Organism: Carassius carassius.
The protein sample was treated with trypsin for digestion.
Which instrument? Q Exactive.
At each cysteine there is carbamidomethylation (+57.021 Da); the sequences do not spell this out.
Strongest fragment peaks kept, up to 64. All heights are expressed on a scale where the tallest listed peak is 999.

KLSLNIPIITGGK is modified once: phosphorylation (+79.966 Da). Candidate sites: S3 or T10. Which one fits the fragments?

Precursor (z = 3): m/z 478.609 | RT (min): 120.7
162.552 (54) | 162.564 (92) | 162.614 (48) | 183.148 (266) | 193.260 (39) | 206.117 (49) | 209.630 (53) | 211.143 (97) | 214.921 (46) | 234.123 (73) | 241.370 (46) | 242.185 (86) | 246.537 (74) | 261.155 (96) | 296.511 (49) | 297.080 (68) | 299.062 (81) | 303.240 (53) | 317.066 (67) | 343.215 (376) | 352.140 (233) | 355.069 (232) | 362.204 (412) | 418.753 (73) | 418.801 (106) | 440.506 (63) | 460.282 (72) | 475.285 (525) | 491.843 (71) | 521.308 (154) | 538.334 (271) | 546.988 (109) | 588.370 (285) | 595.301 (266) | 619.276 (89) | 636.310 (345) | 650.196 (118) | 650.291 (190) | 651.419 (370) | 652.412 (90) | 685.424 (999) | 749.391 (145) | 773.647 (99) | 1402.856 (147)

The peptide is KLS(ph)LNIPIITGGK, with the modification on S3. A fit to y4 at 362.204, y5 at 475.285 and y7 at 685.424 is obtained with S3 and not with T10.

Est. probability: 99%
What each peak is: 183.148: int(IP-CO) | 211.143: int(IP) | 242.185: b2 | 261.155: y3 | 343.215: y7++ | 362.204: y4 | 475.285: y5 | 538.334: b5-H3PO4 | 588.370: y6 | 636.310: b5 | 651.419: b6-H3PO4 | 685.424: y7 | 749.391: b6